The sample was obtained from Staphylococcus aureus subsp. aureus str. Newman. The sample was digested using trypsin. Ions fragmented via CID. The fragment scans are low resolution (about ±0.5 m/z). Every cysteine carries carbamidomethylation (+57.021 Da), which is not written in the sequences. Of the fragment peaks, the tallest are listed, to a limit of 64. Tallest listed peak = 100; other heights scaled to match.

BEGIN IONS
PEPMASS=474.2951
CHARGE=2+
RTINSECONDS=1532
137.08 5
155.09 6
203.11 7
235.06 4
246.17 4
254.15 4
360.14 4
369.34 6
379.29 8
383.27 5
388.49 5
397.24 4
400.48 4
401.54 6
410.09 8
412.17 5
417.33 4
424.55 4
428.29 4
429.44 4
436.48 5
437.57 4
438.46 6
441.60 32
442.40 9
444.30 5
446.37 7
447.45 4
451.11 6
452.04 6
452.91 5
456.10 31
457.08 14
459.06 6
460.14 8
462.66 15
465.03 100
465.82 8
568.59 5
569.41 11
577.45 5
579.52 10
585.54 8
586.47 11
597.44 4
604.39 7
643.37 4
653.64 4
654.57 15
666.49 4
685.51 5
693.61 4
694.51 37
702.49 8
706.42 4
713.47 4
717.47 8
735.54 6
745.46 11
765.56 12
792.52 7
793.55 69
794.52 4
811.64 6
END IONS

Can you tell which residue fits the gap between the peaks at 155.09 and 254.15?
The gap amounts to 99.06; the matching residue is valine (V) at residue mass 99.07.

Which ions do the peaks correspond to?
465.03	parent-H2O^2
793.55	b7
694.51	b6
765.56	a7
569.41	y5
717.47	y6-H2O
379.29	b3
735.54	y6
155.09	y1
794.52	b7+i
254.15	y2

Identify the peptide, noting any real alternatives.
#1 VLR[+10.0083]PSMVK[+8.0142], 98%

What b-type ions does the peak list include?
b3, b6 and b7.

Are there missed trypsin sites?
None present.

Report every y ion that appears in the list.
y1, y2, y5 and y6.